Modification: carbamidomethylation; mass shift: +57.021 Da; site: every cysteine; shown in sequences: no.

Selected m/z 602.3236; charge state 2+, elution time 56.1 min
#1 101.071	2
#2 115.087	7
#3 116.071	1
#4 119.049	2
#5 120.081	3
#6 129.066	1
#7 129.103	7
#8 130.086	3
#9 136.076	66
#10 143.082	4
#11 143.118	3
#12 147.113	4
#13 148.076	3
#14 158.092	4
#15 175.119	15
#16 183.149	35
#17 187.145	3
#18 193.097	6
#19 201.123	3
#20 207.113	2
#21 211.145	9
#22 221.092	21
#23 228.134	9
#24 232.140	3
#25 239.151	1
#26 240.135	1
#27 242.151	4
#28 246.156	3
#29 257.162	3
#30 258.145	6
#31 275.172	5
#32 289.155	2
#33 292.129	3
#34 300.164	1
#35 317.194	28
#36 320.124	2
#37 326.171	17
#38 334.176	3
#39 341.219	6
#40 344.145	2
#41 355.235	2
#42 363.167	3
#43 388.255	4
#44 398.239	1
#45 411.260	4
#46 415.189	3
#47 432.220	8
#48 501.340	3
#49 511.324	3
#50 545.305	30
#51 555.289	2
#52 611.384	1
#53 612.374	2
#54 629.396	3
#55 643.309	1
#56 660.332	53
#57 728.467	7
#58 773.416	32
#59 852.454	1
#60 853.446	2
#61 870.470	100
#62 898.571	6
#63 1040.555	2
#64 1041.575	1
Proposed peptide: YGIPLDIDAAR (99%)
Molecular formula: C54H86N14O17
Calculated mass: 1202.6295 Da
Precursor mass error: +2.6 ppm
Share of listed intensity explained: 76%
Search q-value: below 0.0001
Protein: Tryptophanase (tnaA, A0AAE6M6Z0)
Position in protein: 208-218
Measured neutral mass: 1202.633 Da
Residues whose order the peaks leave open: Y1-G2
Peak labels: 136.08 is Imm-Y | 158.09 is y1-NH3 | 175.12 is y1 | 183.15 is int IP-CO | 193.10 is a2 | 211.15 is int IP | 221.09 is b2 | 246.16 is y2 | 300.16 is y3-NH3 | 317.19 is y3 | 326.17 is int PLD | 334.18 is b3 | 344.15 is int DID | 432.22 is y4 | 545.31 is y5 | 643.31 is y6-NH3 | 660.33 is y6 | 773.42 is y7 | 852.45 is y8-H2O | 853.45 is y8-NH3 | 870.47 is y8
Another precursor seems to contribute: AAYGIVQLIQK (2+), giving 143.08 is b2 | 147.11 is y1 | 275.17 is y2 | 363.17 is b4 | 388.26 is y3 | 501.34 is y4 | 629.40 is y5 | 728.47 is y6 | 898.57 is y8

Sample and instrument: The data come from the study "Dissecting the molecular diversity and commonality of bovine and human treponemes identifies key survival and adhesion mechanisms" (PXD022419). The sample: material: cell pellet. The proteins were cleaved with trypsin. Data were collected on Q Exactive.